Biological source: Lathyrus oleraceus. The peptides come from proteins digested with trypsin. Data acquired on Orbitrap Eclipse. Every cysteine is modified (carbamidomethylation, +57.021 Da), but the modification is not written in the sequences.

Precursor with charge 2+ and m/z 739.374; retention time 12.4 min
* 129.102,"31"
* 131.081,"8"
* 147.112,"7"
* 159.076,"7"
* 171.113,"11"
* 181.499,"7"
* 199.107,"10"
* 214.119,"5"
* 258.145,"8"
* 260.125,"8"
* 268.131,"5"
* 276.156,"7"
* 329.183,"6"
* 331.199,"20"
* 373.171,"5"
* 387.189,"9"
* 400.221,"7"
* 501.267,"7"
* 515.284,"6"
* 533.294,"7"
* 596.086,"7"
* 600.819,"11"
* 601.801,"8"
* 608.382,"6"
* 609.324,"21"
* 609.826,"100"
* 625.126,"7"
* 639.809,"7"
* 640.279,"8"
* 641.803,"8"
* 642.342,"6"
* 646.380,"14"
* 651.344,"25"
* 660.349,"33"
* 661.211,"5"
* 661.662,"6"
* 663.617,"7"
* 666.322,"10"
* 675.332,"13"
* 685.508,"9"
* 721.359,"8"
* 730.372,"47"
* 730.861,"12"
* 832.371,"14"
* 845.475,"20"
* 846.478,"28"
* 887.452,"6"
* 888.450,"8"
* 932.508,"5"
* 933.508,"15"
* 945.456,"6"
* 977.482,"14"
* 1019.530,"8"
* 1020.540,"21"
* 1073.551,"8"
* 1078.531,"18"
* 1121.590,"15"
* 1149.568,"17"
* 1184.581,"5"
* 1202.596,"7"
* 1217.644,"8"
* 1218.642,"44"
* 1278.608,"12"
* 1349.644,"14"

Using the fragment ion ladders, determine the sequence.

Since the precursor at m/z 739.374 has charge 2+, its neutral mass is 1476.733 Da.

In the y series, reading runs from the C-terminus and begins at water plus a proton (19.018):
y1 147.112: +128.094 = K
y2 276.156: +129.044 = E
y4 533.294: +257.138 = maybe E + K, or R + T; order not shown
y5 646.380: +113.086 = L/I
y 977.482: +331.102 = residues left unassigned
y 1078.531: +101.049 = T
y 1149.568: +71.037 = A
y 1278.608: +129.040 = E
y 1349.644: +71.036 = A
Last y ion to whole peptide (MH+): 128.10 = K

Reading from the N-terminal end, the b series starts at a proton (1.007):
b 329.183: +328.176 = residues left unassigned
b 400.221: +71.038 = A
b 501.267: +101.046 = T
b 832.371: +331.104 = residues left unassigned
b 945.456: +113.085 = L/I
b 1073.551: +128.095 = K
b 1202.596: +129.045 = E
Taking water and the last b ion from MH+ leaves 257.13 = maybe A + W, or E + K, or R + T; order not shown

Putting the steps together: KAEAT[331.104 Da]LKEEK. This is not a full sequence. Mass does not tell L from I, so L stands for either.

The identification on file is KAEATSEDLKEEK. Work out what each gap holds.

The gap of 331.104 is SED, calculated 331.102.
The peptide's calculated mass is 1476.731 Da.

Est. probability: 0.99
Peak identities:
  129.102 y1-H2O
  147.112 y1
  258.145 y2-H2O
  260.125 ATS internal
  276.156 y2
  329.183 b3
  373.171 AEAT internal
  387.189 y3-H2O
  400.221 b4
  501.267 b5
  515.284 y4-H2O
  533.294 y4
  601.801 b11 2+
  639.809 y11 2+
  646.380 y5
  666.322 b12 2+
  675.332 y12 2+
  730.372 prec-H2O 2+
  730.861 prec-NH3 2+
  832.371 b8
  945.456 b9
  977.482 y8
  1073.551 b10
  1078.531 y9
  1149.568 y10
  1184.581 b11-H2O
  1202.596 b11
  1278.608 y11
  1349.644 y12